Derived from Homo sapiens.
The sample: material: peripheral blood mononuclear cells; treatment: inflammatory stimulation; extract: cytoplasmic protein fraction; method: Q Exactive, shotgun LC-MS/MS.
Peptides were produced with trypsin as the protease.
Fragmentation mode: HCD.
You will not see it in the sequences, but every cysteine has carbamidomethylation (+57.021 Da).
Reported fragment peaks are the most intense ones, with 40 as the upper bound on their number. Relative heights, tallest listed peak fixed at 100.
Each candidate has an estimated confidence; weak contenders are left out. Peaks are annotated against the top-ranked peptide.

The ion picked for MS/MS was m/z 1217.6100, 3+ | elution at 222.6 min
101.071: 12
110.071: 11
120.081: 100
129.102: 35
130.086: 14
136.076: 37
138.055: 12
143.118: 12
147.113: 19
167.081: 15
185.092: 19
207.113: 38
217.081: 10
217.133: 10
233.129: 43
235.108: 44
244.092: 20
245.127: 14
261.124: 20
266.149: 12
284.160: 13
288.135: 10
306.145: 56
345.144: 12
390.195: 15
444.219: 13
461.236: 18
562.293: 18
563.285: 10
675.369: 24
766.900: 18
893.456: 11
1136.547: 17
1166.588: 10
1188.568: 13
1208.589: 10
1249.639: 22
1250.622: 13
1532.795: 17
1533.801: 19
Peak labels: y1 +K at 147.113 | y9 at 1136.547 | y10 +L at 1249.639 | y13 +PSV at 1532.795 | y13 2+ at 766.900 | b2 +SF at 235.108 | b3 +A at 306.145 | y1-H2O at 129.102 | y1-NH3 at 130.086 | b3-H2O at 288.135 | b5-H2O at 444.219 | b12-NH3 at 1250.622 | a2 at 207.113 | PS-H2O internal at 167.081 | PS internal at 185.092 | TD internal at 217.081 | FP-CO internal at 217.133 | PY-CO internal at 233.129 | DQ internal at 244.092 | FP internal at 245.127 | PY internal at 261.124 | PSV-H2O internal at 266.149 | PSV internal at 284.160 | immonium Q at 101.071 | immonium F at 120.081 | immonium Y at 136.076 | y13 iso1 at 1533.801
Candidate sequences:
* SFAVGMFKGQLTTDQVFPYPSVLNEEQTQFLK with an M+1 precursor, speculative
* SFAVGMFKGQLTTDQ(+0.98)VFPYPSVLNEEQTQFLK, speculative
* SFAVGMFKGQ(+0.98)LTTDQVFPYPSVLNEEQTQFLK, speculative